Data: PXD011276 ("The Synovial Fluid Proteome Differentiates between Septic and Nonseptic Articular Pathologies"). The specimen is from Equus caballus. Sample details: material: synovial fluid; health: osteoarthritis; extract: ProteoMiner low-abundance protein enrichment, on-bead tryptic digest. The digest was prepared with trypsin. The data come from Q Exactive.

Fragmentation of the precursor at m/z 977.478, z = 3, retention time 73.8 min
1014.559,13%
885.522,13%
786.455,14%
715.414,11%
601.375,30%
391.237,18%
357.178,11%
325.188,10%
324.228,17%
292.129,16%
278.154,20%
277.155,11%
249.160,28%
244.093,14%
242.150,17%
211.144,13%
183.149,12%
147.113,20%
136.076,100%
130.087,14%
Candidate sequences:
1. IYEDSDSALQLQDFYQEVANPLLMK [0.90]
Modifications: none | Intensity explained: 100% | Backbone bonds with an ion: 9 of 24 | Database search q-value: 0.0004 | Organism: Equus caballus | Precursor neutral mass: 2929.412 Da | Stretches of unproven order: I1-Y2, E3-Q16, P21-L22
Fragment assignments: 130.087 = y1-NH3, 136.076 = immonium Y, 147.113 = y1, 183.149 = internal PL-CO, 211.144 = internal PL, 242.150 = internal LQ, 244.093 = internal QD, 249.160 = a2, 277.155 = b2, 278.154 = y2, 292.129 = internal YQ, 324.228 = internal PLL, 325.188 = internal NPL, 357.178 = internal LQD, 391.237 = y3, 601.375 = y5, 715.414 = y6, 786.455 = y7, 885.522 = y8, 1014.559 = y9